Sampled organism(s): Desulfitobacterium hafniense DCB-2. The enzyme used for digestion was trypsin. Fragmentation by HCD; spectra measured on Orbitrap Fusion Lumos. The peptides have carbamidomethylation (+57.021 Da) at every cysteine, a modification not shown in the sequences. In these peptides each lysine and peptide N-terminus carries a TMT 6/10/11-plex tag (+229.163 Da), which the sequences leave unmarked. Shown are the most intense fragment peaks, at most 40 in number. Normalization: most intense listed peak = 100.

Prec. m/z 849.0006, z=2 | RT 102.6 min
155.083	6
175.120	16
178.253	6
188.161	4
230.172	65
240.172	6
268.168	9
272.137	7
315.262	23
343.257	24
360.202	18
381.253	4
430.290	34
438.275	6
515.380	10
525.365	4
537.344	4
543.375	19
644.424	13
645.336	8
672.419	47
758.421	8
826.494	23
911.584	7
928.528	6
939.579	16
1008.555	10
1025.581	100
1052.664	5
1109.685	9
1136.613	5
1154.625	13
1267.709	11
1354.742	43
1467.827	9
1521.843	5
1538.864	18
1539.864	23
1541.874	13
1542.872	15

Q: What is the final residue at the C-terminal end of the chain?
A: R, that is, arginine.

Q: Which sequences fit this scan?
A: {"ISLEPGILGVEANR": "99%"}

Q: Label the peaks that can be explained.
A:
- 1025.581: y10
- 230.172: tag ion
- 672.419: b4
- 1354.742: y13
- 430.290: b2
- 343.257: b1
- 315.262: a1
- 826.494: b6
- 543.375: b3
- 360.202: y3
- 175.120: y1
- 939.579: b7
- 1154.625: y11
- 644.424: a4
- 1267.709: y12
- 515.380: a3
- 1008.555: y10-NH3
- 1109.685: b9
- 268.168: internal-PGI
- 758.421: y7
- 645.336: y6
- 272.137: y2-NH3
- 911.584: a7
- 155.083: internal-PG
- 438.275: internal-PGILG
- 928.528: y9
- 1052.664: b8
- 1136.613: y11-H2O
- 537.344: internal-PGILGV
- 525.365: b3-H2O
- 381.253: internal-PGIL

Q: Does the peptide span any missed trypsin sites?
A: Count: 0.